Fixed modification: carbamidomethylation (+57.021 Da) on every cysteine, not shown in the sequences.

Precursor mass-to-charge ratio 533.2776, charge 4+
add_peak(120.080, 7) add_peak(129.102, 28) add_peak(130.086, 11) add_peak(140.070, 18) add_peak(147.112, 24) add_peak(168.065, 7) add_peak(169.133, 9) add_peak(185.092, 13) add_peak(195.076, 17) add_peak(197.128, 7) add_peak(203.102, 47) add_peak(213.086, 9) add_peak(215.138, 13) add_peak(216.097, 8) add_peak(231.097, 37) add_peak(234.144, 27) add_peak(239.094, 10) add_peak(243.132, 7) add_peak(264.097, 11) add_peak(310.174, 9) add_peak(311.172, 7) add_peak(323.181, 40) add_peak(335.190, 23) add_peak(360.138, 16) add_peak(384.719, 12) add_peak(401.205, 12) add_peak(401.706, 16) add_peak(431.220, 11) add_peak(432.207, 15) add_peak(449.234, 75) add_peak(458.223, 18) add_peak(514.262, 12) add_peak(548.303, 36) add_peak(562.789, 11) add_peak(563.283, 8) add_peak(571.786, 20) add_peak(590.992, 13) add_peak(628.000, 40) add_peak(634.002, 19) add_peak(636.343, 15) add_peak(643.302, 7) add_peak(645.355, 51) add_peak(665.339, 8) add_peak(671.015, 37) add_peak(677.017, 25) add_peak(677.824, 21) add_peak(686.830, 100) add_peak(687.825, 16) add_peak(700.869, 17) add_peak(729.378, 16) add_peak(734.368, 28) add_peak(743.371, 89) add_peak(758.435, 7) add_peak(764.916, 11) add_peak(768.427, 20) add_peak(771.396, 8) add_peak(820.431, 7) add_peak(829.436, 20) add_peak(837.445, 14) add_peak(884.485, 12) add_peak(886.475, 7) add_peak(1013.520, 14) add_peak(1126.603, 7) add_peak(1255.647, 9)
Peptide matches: {"TEELEKEIREDLPVNTSK": "99%"}
Precursor neutral mass: 2129.081 Da
Assigned peaks:
add_peak(120.080, 7)[unassigned] add_peak(129.102, 28)[y(1)-H2O] add_peak(130.086, 11)[y(1)-NH3] add_peak(140.070, 18)[unassigned] add_peak(147.112, 24)[y(1)] add_peak(168.065, 7)[unassigned] add_peak(169.133, 9)[int(PV-CO)] add_peak(185.092, 13)[unassigned] add_peak(195.076, 17)[unassigned] add_peak(197.128, 7)[int(PV)] add_peak(203.102, 47)[a(2)] add_peak(213.086, 9)[b(2)-H2O] add_peak(215.138, 13)[int(EL-CO)] add_peak(216.097, 8)[int(NT)] add_peak(231.097, 37)[b(2)] add_peak(234.144, 27)[y(2)] add_peak(239.094, 10)[unassigned] add_peak(243.132, 7)[int(EL)] add_peak(264.097, 11)[unassigned] add_peak(310.174, 9)[unassigned] add_peak(311.172, 7)[int(PVN)] add_peak(323.181, 40)[y(6)++] add_peak(335.190, 23)[y(3)] add_peak(360.138, 16)[b(3)] add_peak(384.719, 12)[unassigned] add_peak(401.205, 12)[unassigned] add_peak(401.706, 16)[unassigned] add_peak(431.220, 11)[y(4)-H2O] add_peak(432.207, 15)[y(4)-NH3] add_peak(449.234, 75)[y(4)] add_peak(458.223, 18)[b(11)+++] add_peak(514.262, 12)[int(IRED)] add_peak(548.303, 36)[y(5)] add_peak(562.789, 11)[unassigned] add_peak(563.283, 8)[unassigned] add_peak(571.786, 20)[unassigned] add_peak(590.992, 13)[y(15)+++] add_peak(628.000, 40)[unassigned] add_peak(634.002, 19)[y(16)+++] add_peak(636.343, 15)[y(11)++] add_peak(643.302, 7)[unassigned] add_peak(645.355, 51)[y(6)] add_peak(665.339, 8)[unassigned] add_peak(671.015, 37)[unassigned] add_peak(677.017, 25)[y(17)+++] add_peak(677.824, 21)[b(11)-H2O++] add_peak(686.830, 100)[b(11)++] add_peak(687.825, 16)[unassigned] add_peak(700.869, 17)[y(12)++] add_peak(729.378, 16)[unassigned] add_peak(734.368, 28)[b(12)-H2O++] add_peak(743.371, 89)[b(12)++] add_peak(758.435, 7)[y(7)] add_peak(764.916, 11)[y(13)++] add_peak(768.427, 20)[unassigned] add_peak(771.396, 8)[unassigned] add_peak(820.431, 7)[y(14)-H2O++] add_peak(829.436, 20)[y(14)++] add_peak(837.445, 14)[unassigned] add_peak(884.485, 12)[unassigned] add_peak(886.475, 7)[unassigned] add_peak(1013.520, 14)[unassigned] add_peak(1126.603, 7)[unassigned] add_peak(1255.647, 9)[unassigned]

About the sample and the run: Derived from Homo sapiens. Acquired with HCD fragmentation.